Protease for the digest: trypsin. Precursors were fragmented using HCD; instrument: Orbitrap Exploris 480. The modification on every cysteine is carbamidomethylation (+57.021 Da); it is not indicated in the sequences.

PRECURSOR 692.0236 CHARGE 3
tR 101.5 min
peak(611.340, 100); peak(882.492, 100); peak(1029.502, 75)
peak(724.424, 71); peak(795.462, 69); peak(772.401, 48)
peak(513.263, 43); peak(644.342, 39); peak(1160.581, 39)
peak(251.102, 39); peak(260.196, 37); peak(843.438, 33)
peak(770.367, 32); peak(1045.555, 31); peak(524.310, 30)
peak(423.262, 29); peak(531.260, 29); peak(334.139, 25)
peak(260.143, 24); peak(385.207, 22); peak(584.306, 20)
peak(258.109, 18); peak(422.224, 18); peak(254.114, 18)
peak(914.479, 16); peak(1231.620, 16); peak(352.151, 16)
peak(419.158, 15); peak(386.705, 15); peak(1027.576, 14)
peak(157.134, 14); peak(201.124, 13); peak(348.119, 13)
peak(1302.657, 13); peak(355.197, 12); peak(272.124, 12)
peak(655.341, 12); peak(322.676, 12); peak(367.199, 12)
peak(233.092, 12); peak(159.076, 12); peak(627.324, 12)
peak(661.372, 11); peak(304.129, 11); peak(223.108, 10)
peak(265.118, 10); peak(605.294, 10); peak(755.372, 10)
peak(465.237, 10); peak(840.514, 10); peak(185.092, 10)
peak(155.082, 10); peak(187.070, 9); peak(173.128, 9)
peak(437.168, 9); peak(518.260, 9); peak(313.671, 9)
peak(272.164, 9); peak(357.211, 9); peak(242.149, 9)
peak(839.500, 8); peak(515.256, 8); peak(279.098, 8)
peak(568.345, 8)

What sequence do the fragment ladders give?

A neutral mass of 2073.049 Da follows from the precursor at m/z 692.0236 with charge 3+.

We read the y series from the C-terminus, starting from water plus a proton (19.018):
y2 260.196: +241.178 = maybe K + L/I; order not shown
y3 423.262: +163.066 = Y
y4 524.310: +101.048 = T
y5 611.340: +87.030 = S
y6 724.424: +113.084 = L/I
y7 795.462: +71.038 = A
y8 882.492: +87.030 = S
y9 1045.555: +163.063 = Y
y10 1160.581: +115.026 = D
y11 1231.620: +71.039 = A
y12 1302.657: +71.037 = A
From the last y ion to the whole peptide (MH+): 771.40 = a gap that this step does not resolve

Stepping through the b ions from the N-terminus, beginning from a proton (1.007):
b2 260.143: +259.136 = maybe K + M; order not shown
b(n) 531.260: +271.117 = maybe D + R; order not shown
b(n) 644.342: +113.082 = L/I
b(n) 772.401: +128.059 = Q
b(n) 843.438: +71.037 = A
b(n) 914.479: +71.041 = A
b(n) 1029.502: +115.023 = D

Together the steps give (259.136 Da)(271.117 Da)LQAADYSALSTY(241.178 Da), with each open stretch written as its mass. Leu and Ile weigh the same, so both are written L.

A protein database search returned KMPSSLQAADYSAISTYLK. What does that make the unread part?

The gap of 259.136 is KM, calculated 259.135.
The gap of 271.117 is PSS, calculated 271.117.
The gap of 241.178 is LK, calculated 241.179.
Whole peptide: calculated 2073.045 Da, measured 2073.049.

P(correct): 0.99
Interpreted peaks: y5 (611.340) | y8 (882.492) | b10 (1029.502) | y6 (724.424) | y7 (795.462) | b7 (772.401) | int(PSSLQ) (513.263) | b6 (644.342) | y10 (1160.581) | int(YS) (251.102) | y2 (260.196) | b8 (843.438) | y9 (1045.555) | y4 (524.310) | y3 (423.262) | b5 (531.260) | int(STY-H2O) (334.139) | b2 (260.143) | int(PSSL) (385.207) | int(PSSLQA) (584.306) | int(AAD) (258.109) | b8++ (422.224) | int(PSS-H2O) (254.114) | b9 (914.479) | y11 (1231.620) | int(STY) (352.151) | b7++ (386.705) | int(SL) (201.124) | y12 (1302.657) | int(PSS) (272.124) | b6++ (322.676) | int(YS-H2O) (233.092) | int(SA) (159.076) | b6-NH3 (627.324) | int(YS-CO) (223.108) | int(TY) (265.118) | b7-NH3 (755.372) | int(ISTY) (465.237) | int(PS) (185.092) | int(AD) (187.070) | int(SL-CO) (173.128) | int(ADYS) (437.168) | b6-H2O++ (313.671) | int(LQ) (242.149) | b10++ (515.256) | int(DY) (279.098)